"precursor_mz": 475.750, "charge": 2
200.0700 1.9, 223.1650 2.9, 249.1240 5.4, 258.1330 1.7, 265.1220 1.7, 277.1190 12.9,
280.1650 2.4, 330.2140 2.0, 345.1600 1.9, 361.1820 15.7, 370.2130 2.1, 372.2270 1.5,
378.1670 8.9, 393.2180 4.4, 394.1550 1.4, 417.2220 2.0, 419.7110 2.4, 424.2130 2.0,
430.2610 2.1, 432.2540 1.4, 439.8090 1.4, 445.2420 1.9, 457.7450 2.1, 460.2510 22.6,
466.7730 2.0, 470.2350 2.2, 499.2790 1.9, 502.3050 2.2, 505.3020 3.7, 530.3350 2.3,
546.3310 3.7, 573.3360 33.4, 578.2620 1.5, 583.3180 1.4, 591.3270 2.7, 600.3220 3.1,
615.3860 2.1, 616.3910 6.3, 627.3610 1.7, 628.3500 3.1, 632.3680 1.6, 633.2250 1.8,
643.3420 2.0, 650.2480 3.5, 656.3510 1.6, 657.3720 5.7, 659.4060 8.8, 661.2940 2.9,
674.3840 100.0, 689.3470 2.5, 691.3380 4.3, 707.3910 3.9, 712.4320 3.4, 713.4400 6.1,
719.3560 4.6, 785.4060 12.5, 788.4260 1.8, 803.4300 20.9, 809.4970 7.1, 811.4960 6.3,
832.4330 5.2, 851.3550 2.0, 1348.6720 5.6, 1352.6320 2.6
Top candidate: FETLVGER (confident)
Modifications: none | Elemental formula: C42H67N11O14 | Monoisotopic mass: 949.4869 Da | Cleavages seen: 5 of 7 | Precursor neutral mass: 949.485 Da | Stretches of unproven order: G6-R8
Fragment assignments: {"674.3840": "y6", "573.3360": "y5", "460.2510": "y4", "803.4300": "y7", "361.1820": "y3", "277.1190": "b2", "378.1670": "b3", "249.1240": "a2"}

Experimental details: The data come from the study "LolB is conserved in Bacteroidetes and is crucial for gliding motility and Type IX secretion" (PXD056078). The origin of the sample is Flavobacterium johnsoniae. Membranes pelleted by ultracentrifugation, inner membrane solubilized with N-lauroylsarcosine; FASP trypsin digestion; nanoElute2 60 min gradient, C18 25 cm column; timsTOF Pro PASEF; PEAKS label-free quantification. The digesting enzyme was trypsin. Instrument for these spectra: timsTOF Pro.